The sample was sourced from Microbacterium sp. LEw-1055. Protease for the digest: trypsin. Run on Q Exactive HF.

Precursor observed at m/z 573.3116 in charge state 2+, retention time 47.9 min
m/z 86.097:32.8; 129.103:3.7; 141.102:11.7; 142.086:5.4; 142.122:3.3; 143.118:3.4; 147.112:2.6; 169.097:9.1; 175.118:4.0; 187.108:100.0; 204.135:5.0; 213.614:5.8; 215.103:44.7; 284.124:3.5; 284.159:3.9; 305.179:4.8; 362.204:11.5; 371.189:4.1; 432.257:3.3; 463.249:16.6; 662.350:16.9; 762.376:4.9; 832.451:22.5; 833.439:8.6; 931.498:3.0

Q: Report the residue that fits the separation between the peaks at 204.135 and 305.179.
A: It works out to 101.044, which fits threonine (T) (residue mass 101.048).

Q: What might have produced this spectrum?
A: DVVGLAQTGTGK
How sure: confident, 99%

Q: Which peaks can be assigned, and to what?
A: 86.097 [imm. L/I] | 129.103 [y1-H2O] | 147.112 [y1] | 187.108 [a2] | 204.135 [y2] | 215.103 [b2] | 305.179 [y3] | 362.204 [y4] | 371.189 [b4] | 463.249 [y5] | 662.350 [y7] | 832.451 [y9]

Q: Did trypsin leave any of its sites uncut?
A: There are none.

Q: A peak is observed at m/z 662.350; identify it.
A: m/z: 662.350 | Ion: y7 | Description: the last 7 residues (AQTGTGK), charge 1+

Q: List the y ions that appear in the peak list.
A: y1, y2, y3, y4, y5, y7 and y9.